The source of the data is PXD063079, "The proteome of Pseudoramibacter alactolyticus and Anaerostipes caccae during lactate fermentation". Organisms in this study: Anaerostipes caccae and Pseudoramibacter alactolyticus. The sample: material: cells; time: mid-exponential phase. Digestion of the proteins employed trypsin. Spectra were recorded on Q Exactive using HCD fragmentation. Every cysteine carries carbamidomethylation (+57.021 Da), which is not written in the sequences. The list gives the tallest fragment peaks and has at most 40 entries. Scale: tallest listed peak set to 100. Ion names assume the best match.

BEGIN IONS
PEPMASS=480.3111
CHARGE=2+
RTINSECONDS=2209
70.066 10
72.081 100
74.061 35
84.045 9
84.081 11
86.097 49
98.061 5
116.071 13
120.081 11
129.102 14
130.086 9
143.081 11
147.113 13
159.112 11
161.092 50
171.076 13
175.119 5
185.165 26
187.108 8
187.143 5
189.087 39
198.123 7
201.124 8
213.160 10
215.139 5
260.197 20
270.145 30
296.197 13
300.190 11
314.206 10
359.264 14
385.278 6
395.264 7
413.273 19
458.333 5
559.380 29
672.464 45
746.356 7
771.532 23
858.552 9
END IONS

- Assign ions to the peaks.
  - y1, 147.113
- y2, 260.197
- y3, 359.264
- y4, 458.333
- y5, 559.380
- y6, 672.464
- y7, 771.532
- b2, 189.087
- y1-H2O, 129.102
- y1-NH3, 130.086
- b2-H2O, 171.076
- b3-H2O, 270.145
- a1, 74.061
- a2, 161.092
- int. SV-CO, 159.112
- int. VL-CO, 185.165
- int. SV, 187.108
- int. LT-CO, 187.143
- int. TV, 201.124
- int. VL, 213.160
- int. LT, 215.139
- int. VLT-H2O, 296.197
- int. SVL, 300.190
- int. VLT, 314.206
- int. VLTV, 413.273
- V immonium, 72.081
- K-NH3 immonium, 84.081
- L/I immonium, 86.097

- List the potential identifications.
  1) TSVLTVVLK | high

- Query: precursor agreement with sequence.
  A theoretical m/z of 480.3104 puts the error at +1.4 ppm.